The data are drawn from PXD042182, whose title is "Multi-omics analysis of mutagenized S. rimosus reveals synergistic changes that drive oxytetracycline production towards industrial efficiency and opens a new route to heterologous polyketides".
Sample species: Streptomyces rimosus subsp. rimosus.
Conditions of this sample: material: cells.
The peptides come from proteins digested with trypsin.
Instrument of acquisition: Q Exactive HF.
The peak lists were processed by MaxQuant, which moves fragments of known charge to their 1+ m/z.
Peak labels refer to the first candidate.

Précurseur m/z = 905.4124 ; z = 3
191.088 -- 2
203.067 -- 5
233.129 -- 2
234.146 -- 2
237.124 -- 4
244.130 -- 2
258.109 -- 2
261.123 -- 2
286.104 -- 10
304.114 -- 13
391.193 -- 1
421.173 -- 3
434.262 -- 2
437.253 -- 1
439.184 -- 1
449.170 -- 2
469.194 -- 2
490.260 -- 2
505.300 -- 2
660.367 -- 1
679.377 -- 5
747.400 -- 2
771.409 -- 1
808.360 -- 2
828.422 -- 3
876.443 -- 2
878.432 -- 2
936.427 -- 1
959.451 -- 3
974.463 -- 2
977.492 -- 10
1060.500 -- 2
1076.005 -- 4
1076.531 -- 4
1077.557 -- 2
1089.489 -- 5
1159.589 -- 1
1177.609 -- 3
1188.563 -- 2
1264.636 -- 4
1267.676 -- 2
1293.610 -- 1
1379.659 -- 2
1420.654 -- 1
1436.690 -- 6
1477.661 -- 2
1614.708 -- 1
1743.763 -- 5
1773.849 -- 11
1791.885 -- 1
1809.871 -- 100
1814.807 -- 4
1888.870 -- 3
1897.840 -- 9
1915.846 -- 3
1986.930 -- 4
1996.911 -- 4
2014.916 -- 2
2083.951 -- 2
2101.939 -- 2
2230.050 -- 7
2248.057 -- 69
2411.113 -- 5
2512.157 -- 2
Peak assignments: y2 +SK 234.15; y4 +TV 434.26; y5 +A 505.30; y7 +HE 771.41; y8 +G 828.42; y9 +M 959.45; y10 +T 1060.50; y11 +V 1159.59; y16 1773.85; y17 +D 1888.87; y19(2+) +YV 1076.01; y20 +P 2248.06; y21 +Y 2411.11; y22 +T 2512.16; b2 +SD 203.07; b3 +T 304.11; y16-18(2+) 878.43; y17-17(2+) 936.43; y20-18 2230.05; b3-18 286.10; b4-18 449.17; b7-18 808.36; internal YP-28 233.13; internal YP 261.12
Call: SDTYPYVDVREDDVTMGHEATVSK
Reliability: 0.99
Mods: none | Theoretical neutral mass: 2713.2177 Da | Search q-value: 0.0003 | Protein's organism: Streptomyces rimosus | Observed mass: 2713.215 Da | Stretches of unproven order: S1-D2, Y6-V7, V9-D13, H18-E19, T21-V22, S23-K24